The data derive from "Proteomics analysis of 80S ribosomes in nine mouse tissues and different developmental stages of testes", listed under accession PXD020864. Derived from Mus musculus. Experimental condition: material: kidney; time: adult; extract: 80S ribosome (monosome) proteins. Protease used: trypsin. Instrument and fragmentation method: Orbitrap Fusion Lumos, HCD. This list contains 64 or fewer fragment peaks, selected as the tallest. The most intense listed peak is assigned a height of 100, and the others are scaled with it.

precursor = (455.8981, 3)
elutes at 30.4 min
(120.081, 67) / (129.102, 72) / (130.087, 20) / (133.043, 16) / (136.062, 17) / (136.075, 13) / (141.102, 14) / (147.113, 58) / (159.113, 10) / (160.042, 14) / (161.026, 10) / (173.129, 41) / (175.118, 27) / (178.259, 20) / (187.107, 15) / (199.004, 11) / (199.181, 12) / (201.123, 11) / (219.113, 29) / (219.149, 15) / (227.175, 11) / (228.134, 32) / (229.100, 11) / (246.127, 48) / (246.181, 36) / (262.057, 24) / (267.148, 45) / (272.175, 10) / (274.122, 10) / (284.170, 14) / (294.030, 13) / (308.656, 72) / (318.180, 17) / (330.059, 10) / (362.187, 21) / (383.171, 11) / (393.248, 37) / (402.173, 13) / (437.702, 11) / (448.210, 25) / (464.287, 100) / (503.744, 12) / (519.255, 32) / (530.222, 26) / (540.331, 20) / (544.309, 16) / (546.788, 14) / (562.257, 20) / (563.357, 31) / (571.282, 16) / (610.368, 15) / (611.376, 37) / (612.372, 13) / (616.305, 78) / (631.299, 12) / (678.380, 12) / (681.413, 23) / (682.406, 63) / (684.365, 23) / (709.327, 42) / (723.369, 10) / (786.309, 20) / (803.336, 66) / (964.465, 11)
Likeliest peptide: C(cam)LKDGGGDVAFVK (99%)
PTMs: carbamidomethylation on C1
Molecular formula: C59H96N16O19S
Theoretical neutral mass: 1364.6758 Da
Intensity explained: 39%
Fragment assignments:
  147.113 y1
  246.181 y2
  393.248 y3
  464.287 y4
  563.357 y5
  678.380 y6
  964.465 y10
  546.788 y11 2+
  274.122 b2
  803.336 b8
  402.173 b8 2+
  129.102 y1-H2O
  130.087 y1-NH3
  786.309 b8-NH3
  133.043 a1
  246.127 a2
  318.180 internal VAF
  120.081 imm. F